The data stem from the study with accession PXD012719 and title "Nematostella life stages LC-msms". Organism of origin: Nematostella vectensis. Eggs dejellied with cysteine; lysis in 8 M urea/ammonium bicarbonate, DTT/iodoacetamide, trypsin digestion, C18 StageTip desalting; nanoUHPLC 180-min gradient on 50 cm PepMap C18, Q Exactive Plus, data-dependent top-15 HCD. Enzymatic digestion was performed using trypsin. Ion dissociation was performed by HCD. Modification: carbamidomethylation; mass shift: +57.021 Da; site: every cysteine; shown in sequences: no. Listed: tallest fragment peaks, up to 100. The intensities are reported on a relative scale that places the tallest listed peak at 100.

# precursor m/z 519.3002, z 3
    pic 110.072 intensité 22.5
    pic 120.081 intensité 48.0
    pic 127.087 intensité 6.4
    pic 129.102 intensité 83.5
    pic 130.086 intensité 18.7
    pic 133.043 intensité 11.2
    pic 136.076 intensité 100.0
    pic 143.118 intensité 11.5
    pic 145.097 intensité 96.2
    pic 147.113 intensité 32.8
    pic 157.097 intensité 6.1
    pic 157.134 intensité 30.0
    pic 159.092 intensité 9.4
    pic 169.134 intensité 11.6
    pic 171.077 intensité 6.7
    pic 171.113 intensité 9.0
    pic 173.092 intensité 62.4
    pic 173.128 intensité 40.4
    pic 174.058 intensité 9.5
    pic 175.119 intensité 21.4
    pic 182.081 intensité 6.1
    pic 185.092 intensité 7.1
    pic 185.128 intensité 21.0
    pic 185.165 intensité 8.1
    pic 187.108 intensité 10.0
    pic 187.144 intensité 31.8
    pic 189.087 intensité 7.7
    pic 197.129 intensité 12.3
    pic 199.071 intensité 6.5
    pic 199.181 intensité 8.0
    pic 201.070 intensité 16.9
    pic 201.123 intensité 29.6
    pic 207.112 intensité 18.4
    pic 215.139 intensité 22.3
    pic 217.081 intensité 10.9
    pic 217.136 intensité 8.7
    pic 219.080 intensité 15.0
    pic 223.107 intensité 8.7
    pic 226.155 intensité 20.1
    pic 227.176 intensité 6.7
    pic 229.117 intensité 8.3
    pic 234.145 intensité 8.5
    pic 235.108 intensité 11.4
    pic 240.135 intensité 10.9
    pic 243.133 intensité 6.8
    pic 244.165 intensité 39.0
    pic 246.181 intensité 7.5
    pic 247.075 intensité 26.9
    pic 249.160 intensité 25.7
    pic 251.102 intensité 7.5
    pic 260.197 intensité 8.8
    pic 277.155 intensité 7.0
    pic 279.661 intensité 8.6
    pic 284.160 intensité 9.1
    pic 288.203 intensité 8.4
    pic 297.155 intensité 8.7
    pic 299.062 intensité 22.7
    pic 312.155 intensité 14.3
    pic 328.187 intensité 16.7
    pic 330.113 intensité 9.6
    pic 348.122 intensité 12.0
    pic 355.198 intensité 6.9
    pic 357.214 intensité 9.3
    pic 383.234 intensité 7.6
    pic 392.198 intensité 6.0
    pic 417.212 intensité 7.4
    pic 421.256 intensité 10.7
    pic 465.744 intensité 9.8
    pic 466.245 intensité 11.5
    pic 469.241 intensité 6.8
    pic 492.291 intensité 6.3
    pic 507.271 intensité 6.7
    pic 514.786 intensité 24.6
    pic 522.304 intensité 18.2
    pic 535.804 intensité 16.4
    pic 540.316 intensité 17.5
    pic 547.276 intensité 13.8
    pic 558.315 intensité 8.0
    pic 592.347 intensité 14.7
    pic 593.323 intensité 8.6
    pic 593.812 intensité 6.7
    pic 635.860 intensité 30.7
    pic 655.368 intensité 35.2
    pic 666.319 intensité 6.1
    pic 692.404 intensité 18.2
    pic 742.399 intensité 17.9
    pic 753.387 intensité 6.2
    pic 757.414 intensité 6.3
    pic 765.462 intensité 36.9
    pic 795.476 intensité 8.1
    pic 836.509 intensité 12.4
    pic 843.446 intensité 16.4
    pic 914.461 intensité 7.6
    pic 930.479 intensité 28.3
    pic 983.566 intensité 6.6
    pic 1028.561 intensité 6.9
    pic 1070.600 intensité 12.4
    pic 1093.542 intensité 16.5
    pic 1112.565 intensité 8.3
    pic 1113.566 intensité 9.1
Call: TALSLSFAPKPAQPK
How sure: 99%
Calculated monoisotopic mass: 1554.8770 Da | Mass error: +1.2 ppm | Backbone bonds with an ion: 10 of 14 | Source protein: Anamorsin homolog (v1g167244, A7S710) | Taxon: Nematostella vectensis
Fragment matches:
y1: 147.11
y2: 244.17
y5: 540.32
y7: 765.46
y7++: 383.23
y8: 836.51
y9: 983.57
y9++: 492.29
y10: 1070.60
y10++: 535.80
y11++: 592.35
y12++: 635.86
y13++: 692.40
b2: 173.09
y1-H2O: 129.10
y1-NH3: 130.09
y2-H2O: 226.16
b4-H2O: 355.20
a2: 145.10
int(PAQ): 297.16
int(PKPAQ): 522.30
Imm-F: 120.08